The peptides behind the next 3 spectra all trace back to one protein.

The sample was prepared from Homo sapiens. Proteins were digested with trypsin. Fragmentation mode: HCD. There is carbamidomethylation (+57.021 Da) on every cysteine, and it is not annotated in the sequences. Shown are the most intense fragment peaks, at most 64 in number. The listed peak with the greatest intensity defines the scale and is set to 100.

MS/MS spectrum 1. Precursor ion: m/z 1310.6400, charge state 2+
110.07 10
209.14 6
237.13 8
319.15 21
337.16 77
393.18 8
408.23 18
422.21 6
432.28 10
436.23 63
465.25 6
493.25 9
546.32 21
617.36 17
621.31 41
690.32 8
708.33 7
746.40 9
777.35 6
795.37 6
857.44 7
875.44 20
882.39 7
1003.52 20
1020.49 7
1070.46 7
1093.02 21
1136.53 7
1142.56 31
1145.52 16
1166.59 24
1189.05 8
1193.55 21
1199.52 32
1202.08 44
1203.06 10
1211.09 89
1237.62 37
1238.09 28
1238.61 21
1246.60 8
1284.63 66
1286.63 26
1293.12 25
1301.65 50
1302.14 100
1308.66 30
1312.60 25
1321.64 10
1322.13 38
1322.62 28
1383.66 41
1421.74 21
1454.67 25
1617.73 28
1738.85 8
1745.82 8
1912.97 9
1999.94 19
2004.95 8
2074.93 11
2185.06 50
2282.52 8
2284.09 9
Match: AQHVGQSSSSTELAAYKEEANTIAK, almost certain
Interpreted peaks: 432.28 is y4 | 546.32 is y5 | 617.36 is y6 | 746.40 is y7 | 875.44 is y8 | 1003.52 is y9 | 1166.59 is y10 | 1237.62 is y11 | 1308.66 is y12 | 1421.74 is y13 | 1738.85 is y16 | 1912.97 is y18 | 1999.94 is y19 | 2185.06 is y21 | 1093.02 is y21^2+ | 2284.09 is y22 | 1142.56 is y22^2+ | 1211.09 is y23^2+ | 337.16 is b3 | 436.23 is b4 | 493.25 is b5 | 621.31 is b6 | 708.33 is b7 | 795.37 is b8 | 882.39 is b9 | 1070.46 is b11 | 1199.52 is b12 | 1312.60 is b13 | 1383.66 is b14 | 1454.67 is b15 | 1617.73 is b16 | 1745.82 is b17 | 2074.93 is b20 | 1145.52 is b22^2+ | 1202.08 is b23^2+ | 857.44 is y8-H2O | 319.15 is b3-H2O | 690.32 is b7-H2O | 777.35 is b8-H2O | 1136.53 is b22-H2O^2+ | 1193.55 is b23-NH3^2+ | 408.23 is a4 | 465.25 is a5 | 1301.65 is p-H2O^2+ | 1302.14 is p-NH3^2+ | 209.14 is internal HV-CO | 237.13 is internal HV | 422.21 is internal QHVG | 110.07 is imm. H

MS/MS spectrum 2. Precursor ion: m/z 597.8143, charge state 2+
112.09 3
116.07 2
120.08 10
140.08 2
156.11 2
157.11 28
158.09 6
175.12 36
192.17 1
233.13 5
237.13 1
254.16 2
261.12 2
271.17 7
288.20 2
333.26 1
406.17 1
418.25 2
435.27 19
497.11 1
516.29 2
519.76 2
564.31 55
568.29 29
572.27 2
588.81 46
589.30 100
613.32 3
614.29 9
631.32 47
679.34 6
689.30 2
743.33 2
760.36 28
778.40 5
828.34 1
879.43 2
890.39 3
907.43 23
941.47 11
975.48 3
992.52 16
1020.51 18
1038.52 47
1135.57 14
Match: RPYVDEFLR, almost certain
Interpreted peaks: 175.12 is y1 | 288.20 is y2 | 435.27 is y3 | 564.31 is y4 | 679.34 is y5 | 778.40 is y6 | 941.47 is y7 | 1038.52 is y8 | 519.76 is y8^2+ | 254.16 is b2 | 516.29 is b4 | 631.32 is b5 | 760.36 is b6 | 907.43 is b7 | 1020.51 is b8 | 157.11 is y1-H2O | 158.09 is y1-NH3 | 271.17 is y2-NH3 | 237.13 is b2-NH3 | 614.29 is b5-NH3 | 743.33 is b6-NH3 | 879.43 is a7 | 992.52 is a8 | 588.81 is p-H2O^2+ | 589.30 is p-NH3^2+ | 233.13 is internal PY-CO | 261.12 is internal PY | 112.09 is imm. R-NH3 | 120.08 is imm. F

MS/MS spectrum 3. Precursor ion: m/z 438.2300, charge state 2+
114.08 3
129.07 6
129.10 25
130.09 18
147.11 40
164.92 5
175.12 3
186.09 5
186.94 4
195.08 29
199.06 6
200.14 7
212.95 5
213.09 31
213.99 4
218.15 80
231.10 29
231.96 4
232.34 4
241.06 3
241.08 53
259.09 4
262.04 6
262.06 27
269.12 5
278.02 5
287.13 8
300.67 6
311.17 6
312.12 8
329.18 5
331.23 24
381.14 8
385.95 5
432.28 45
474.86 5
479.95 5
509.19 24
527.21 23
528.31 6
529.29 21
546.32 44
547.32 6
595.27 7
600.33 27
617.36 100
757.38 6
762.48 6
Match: EEANTIAK, highly likely
Interpreted peaks: 147.11 is y1 | 218.15 is y2 | 331.23 is y3 | 432.28 is y4 | 546.32 is y5 | 617.36 is y6 | 259.09 is b2 | 129.10 is y1-H2O | 130.09 is y1-NH3 | 200.14 is y2-H2O | 528.31 is y5-H2O | 529.29 is y5-NH3 | 600.33 is y6-NH3 | 300.67 is y6-NH3^2+ | 241.08 is b2-H2O | 312.12 is b3-H2O | 527.21 is b5-H2O | 231.10 is a2 | 186.09 is internal AN | 269.12 is internal ANT-H2O | 287.13 is internal ANT | 311.17 is internal NTI-H2O | 329.18 is internal NTI

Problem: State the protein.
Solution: Carboxy-terminal domain RNA polymerase II polypeptide A small phosphatase 2 (CTDSP2, O14595).

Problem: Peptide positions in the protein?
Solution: AQHVGQSSSSTELAAYKEEANTIAK (47-71), EEANTIAK (64-71), RPYVDEFLR (143-151).

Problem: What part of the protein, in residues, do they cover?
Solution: Out of 271 residues, 34; that is 13%.